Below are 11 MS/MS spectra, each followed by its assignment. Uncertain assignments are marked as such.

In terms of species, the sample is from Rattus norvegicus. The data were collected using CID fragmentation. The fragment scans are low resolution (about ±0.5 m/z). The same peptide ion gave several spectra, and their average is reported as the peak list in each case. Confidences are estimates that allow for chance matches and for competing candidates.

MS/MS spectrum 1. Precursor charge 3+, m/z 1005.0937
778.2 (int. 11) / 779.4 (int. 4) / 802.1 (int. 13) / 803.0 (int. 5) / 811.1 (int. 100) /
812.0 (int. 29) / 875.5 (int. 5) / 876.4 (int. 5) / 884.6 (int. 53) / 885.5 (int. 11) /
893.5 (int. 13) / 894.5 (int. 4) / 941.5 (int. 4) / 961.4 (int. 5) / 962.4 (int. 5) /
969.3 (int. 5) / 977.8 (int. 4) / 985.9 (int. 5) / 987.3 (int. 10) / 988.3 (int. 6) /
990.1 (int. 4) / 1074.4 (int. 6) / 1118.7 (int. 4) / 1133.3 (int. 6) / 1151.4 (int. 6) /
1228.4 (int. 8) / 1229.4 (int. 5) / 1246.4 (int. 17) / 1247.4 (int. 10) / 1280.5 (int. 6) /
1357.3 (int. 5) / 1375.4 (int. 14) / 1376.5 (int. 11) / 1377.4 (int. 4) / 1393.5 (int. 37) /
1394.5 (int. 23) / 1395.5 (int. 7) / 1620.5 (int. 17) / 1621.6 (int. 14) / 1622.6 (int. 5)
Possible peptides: {"EGDASKDSLDDLFPNEEEEDSSNDLSR": "90%"}
Explained intensity: 66%
Protein's organism: Rattus norvegicus
Peak annotations:
778.2	y7
811.1	y14^2
884.6	y15^2
987.3	b18-18^2
1133.3	b11
1151.4	y10
1228.4	b12-18
1246.4	b12
1247.4	b12 13C
1280.5	y11
1375.4	b13-18
1393.5	b13
1394.5	b13 13C
1620.5	y14
1621.6	y14 13C

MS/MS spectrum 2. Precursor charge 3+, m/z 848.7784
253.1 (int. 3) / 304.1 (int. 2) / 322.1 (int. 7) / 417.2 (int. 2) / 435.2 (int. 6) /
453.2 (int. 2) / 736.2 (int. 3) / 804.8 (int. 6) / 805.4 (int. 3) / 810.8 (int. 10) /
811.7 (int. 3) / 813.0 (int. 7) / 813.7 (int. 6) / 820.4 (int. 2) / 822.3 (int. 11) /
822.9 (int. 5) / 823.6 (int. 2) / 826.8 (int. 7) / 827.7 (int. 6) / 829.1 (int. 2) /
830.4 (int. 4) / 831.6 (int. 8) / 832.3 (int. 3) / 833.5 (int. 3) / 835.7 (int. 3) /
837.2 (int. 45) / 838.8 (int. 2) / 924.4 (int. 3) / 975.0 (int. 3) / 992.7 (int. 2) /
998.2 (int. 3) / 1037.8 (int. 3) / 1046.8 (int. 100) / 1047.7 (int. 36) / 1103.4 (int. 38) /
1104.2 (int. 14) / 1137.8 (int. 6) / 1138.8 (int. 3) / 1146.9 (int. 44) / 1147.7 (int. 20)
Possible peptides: {"DHSLPFQVISVAGTAIALDYDRR": "90%"}
Explained intensity: 59%
Protein's organism: Rattus norvegicus
Peak annotations:
253.1	b2
322.1	b3-18
435.2	b4-18
453.2	b4
810.8	y15^2 or y22^3
820.4	y6-17
837.2	y6
998.2	y18^2
1046.8	y19^2
1103.4	y20^2
1146.9	y21^2

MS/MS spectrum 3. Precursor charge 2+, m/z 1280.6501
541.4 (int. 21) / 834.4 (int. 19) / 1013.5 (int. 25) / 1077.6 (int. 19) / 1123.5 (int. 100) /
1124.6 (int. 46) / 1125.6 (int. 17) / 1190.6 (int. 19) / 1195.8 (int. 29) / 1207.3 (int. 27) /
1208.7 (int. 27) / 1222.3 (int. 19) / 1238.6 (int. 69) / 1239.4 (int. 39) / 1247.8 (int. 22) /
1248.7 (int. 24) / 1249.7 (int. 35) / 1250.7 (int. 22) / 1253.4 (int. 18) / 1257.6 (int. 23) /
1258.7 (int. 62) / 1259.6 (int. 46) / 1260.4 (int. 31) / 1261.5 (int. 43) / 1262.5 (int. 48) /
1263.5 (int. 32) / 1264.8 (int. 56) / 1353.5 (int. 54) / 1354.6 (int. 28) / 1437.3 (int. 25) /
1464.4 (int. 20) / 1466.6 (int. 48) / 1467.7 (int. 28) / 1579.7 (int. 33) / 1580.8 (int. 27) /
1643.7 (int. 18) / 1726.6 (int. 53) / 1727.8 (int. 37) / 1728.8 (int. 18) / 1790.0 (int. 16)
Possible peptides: {"AVYSDANIFLLDDPLSAVDSHVAK": "90%"}
Explained intensity: 51%
Protein's organism: Rattus norvegicus
Peak annotations:
541.4	y5
834.4	b8
1013.5	y19^2
1077.6	b10-17
1123.5	y11
1124.6	y11 13C
1190.6	b11-17
1195.8	y22^2
1207.3	b11
1238.6	y12
1239.4	y12 13C
1353.5	y13
1354.6	y13 13C
1466.6	y14
1467.7	y14 13C
1579.7	y15
1580.8	y15 13C
1726.6	y16

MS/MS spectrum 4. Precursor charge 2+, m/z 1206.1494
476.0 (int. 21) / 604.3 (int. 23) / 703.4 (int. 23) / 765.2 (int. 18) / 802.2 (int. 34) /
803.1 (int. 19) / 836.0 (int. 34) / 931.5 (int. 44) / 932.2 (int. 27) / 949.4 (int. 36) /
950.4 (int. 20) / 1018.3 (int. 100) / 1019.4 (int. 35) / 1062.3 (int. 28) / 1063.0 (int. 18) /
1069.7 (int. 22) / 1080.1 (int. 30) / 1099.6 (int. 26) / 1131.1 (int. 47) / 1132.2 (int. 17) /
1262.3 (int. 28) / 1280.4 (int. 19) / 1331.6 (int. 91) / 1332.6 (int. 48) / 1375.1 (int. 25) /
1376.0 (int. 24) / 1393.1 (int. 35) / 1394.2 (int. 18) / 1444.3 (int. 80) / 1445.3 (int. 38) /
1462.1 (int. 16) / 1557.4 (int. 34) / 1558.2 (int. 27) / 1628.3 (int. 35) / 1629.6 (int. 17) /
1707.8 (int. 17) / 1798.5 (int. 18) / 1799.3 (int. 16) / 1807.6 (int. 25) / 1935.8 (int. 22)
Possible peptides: {"EGSPLEGLALLEALSEVVQSIEK": "99%"}
Explained intensity: 67%
Protein's organism: Rattus norvegicus
Peak annotations:
476.0	y4
604.3	y5
703.4	y6
765.2	b8-18
802.2	y7
803.1	y7 13C
836.0	b9-18
931.5	y8
949.4	b10-18
950.4	b10-18 13C
1018.3	y9
1019.4	y9 13C
1062.3	b11-18
1069.7	y20^2
1262.3	b13-18
1280.4	b13
1331.6	y12
1332.6	y12 13C
1444.3	y13
1445.3	y13 13C
1557.4	y14
1807.6	b18
1935.8	b19

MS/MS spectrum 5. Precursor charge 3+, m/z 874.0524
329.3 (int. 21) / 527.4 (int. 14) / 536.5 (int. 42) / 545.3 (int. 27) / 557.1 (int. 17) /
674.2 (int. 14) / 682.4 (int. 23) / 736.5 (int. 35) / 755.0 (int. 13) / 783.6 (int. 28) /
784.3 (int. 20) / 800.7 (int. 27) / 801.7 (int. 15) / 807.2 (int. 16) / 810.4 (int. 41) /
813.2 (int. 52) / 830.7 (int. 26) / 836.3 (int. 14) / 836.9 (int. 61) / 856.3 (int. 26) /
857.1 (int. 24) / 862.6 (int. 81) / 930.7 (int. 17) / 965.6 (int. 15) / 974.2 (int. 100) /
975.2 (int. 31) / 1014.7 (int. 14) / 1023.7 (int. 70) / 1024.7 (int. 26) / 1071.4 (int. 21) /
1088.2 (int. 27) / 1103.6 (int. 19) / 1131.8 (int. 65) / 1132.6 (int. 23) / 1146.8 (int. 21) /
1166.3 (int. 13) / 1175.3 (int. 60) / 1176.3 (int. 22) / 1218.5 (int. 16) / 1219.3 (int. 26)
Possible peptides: {"[+42.0106]-AASSSEVSEMKGVEDSSNTHSEGPR": "99%"}
Explained intensity: 60%
Protein's organism: Rattus norvegicus
Peak annotations:
329.3	y3
536.5	y10^2
545.3	y5
674.2	b7
682.4	y6
736.5	y14^2
755.0	y21^3
783.6	y7
800.7	y15^2
862.6	b17^2
930.7	y17^2
974.2	y18^2
1014.7	y19-18^2
1023.7	y19^2
1071.4	y10
1088.2	y20^2
1131.8	y21^2
1146.8	b22^2
1166.3	b23-18^2 or y22-18^2
1175.3	y22^2 or b23^2
1218.5	y23^2

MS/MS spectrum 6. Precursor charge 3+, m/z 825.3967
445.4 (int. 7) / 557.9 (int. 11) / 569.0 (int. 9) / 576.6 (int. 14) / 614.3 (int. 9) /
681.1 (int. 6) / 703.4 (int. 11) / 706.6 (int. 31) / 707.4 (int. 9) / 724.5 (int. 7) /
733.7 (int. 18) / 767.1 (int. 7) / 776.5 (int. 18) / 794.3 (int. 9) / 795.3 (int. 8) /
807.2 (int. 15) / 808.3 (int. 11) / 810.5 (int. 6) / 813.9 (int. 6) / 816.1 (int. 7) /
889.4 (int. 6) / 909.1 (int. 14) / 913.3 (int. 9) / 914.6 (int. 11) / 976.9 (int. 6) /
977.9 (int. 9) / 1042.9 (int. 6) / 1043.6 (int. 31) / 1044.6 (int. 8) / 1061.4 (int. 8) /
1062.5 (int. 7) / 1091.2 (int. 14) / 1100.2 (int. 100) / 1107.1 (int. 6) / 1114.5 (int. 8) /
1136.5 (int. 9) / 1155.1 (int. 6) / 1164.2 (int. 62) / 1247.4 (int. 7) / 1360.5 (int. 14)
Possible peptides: {"DQGLTEEDIVFLPQPDKC[+57.0215]IQE": "90%"}
Explained intensity: 53%
Protein's organism: Rattus norvegicus
Peak annotations:
445.4	y7^2
557.9	y9^2
614.3	y10^2
681.1	b12^2
794.3	y13^2
889.4	y7
1043.6	b18^2
1091.2	b19-18^2
1100.2	b19^2
1107.1	y19-18^2
1114.5	y9
1155.1	b20-18^2
1164.2	b20^2
1247.4	b11
1360.5	b12

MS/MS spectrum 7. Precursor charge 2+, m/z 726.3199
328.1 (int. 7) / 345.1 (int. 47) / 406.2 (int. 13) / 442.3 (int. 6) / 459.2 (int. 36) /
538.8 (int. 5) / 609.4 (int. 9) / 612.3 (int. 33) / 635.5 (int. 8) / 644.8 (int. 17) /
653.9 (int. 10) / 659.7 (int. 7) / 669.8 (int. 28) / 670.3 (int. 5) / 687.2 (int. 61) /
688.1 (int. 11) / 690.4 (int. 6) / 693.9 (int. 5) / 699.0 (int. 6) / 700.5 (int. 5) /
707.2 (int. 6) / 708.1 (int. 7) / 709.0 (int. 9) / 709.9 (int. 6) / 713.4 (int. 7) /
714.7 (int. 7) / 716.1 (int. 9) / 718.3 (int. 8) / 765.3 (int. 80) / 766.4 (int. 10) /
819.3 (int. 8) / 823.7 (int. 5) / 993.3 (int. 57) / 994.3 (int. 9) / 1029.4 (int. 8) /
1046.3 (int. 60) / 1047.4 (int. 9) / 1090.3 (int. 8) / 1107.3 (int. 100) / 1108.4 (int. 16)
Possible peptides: {"ELYPDFDLNPND": "90%"}
Explained intensity: 71%
Protein's organism: Rattus norvegicus
Peak annotations:
328.1	y3-17
345.1	y3
406.2	b3
459.2	y4
670.3	y6-17
687.2	y6
688.1	y6 13C
765.3	b6
766.4	b6 13C
993.3	b8
994.3	b8 13C
1029.4	y9-17
1046.3	y9
1047.4	y9 13C
1090.3	b9-17
1107.3	b9
1108.4	b9 13C

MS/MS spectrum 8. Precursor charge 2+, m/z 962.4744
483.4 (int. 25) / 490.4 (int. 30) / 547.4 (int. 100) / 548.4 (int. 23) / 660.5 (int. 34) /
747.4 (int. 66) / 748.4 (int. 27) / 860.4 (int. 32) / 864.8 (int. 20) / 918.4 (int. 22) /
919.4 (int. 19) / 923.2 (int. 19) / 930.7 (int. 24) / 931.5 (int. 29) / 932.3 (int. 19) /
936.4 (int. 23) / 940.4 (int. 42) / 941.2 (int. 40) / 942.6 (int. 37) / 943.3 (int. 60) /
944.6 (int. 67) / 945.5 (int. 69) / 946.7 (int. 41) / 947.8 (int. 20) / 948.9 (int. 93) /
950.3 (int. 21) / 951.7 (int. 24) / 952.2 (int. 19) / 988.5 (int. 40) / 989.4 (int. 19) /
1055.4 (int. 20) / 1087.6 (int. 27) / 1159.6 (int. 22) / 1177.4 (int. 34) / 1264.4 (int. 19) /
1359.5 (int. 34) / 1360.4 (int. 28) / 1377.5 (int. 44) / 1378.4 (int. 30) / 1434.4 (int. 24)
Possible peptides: {"GC[+57.0215]VYGQTAVQLSLGPM[+15.9949]AR": "90%"}
Explained intensity: 41%
Protein's organism: Rattus norvegicus
Peak annotations:
490.4	y4
547.4	y5
548.4	y5 13C
660.5	y6
747.4	y7
860.4	y8
918.4	b9-18
936.4	b9
988.5	y9
989.4	y9 13C
1087.6	y10
1159.6	b11-18
1177.4	b11
1264.4	b12
1377.5	b13
1378.4	b13 13C

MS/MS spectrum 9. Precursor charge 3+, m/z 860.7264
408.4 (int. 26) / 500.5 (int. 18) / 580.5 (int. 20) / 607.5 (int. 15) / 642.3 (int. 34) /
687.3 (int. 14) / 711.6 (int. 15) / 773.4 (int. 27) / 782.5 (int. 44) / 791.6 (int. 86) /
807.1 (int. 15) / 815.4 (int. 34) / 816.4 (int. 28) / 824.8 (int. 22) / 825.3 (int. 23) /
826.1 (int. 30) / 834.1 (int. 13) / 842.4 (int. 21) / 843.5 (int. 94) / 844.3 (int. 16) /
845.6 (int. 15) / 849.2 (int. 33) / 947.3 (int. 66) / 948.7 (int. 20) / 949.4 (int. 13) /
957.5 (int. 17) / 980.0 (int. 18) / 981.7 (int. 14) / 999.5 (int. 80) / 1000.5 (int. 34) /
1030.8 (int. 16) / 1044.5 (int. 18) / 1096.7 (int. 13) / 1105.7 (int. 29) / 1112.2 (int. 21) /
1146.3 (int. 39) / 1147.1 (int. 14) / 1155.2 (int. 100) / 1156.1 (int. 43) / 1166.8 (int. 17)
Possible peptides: {"GIFC[+57.0215]HYLEEGSQC[+57.0215]PSPPSYVPR": "90%"}
Explained intensity: 42%
Protein's organism: Rattus norvegicus
Peak annotations:
408.4	y7^2
500.5	y9^2
580.5	y10^2
711.6	b12^2
782.5	b13-18^2
791.6	b13^2
815.4	y7
845.6	y15^2
999.5	y9
1000.5	y9 13C
1096.7	b19-18^2
1105.7	b19^2
1155.2	b20^2

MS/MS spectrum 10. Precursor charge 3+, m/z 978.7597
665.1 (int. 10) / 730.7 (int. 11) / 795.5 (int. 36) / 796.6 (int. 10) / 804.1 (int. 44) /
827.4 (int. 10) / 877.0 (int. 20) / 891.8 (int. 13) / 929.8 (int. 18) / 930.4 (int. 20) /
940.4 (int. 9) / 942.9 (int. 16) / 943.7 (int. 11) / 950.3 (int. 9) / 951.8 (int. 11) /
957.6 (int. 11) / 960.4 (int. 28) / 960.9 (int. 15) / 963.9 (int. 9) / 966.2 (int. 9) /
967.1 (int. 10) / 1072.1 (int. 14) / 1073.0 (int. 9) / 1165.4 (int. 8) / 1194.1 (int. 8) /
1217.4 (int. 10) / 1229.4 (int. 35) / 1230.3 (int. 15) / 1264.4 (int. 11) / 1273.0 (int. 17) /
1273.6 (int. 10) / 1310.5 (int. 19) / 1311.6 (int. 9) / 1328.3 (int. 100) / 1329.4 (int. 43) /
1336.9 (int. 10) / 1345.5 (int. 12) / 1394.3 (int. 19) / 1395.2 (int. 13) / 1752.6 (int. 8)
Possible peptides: {"APLATGEDDDDEVPDLVENFDEASKNE": "60%", "another sequence or form": "40%"}
Peak annotations:
665.1	b13^2
804.1	y14^2
827.4	b16^2
877.0	b17^2
966.2	y17-18^2
1072.1	b20^2
1194.1	b22^2
1229.4	b23^2 or b12
1273.0	b24^2
1328.3	b13
1329.4	b13 13C
1336.9	b25^2
1394.3	y12 or b26^2
1752.6	b17

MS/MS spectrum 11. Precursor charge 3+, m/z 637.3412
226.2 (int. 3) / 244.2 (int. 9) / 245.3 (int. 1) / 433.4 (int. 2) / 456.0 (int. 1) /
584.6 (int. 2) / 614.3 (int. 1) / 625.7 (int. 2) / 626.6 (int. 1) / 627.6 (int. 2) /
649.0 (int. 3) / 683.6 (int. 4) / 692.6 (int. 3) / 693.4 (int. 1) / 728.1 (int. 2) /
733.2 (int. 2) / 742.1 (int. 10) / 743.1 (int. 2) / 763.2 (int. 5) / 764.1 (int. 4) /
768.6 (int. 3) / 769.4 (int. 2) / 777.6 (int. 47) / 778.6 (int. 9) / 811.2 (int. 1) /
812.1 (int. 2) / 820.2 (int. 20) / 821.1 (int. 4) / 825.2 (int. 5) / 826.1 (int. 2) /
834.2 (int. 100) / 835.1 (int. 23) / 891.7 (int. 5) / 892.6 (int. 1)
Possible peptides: {"ASARPRPESSQESVALPK": "90%"}
Explained intensity: 65%
Protein's organism: Rattus norvegicus
Peak annotations:
226.2	y2-18
244.2	y2
433.4	b8^2
649.0	b12^2
692.6	b13^2
742.1	b14^2
763.2	y14^2
768.6	b15-18^2
777.6	b15^2
834.2	b16^2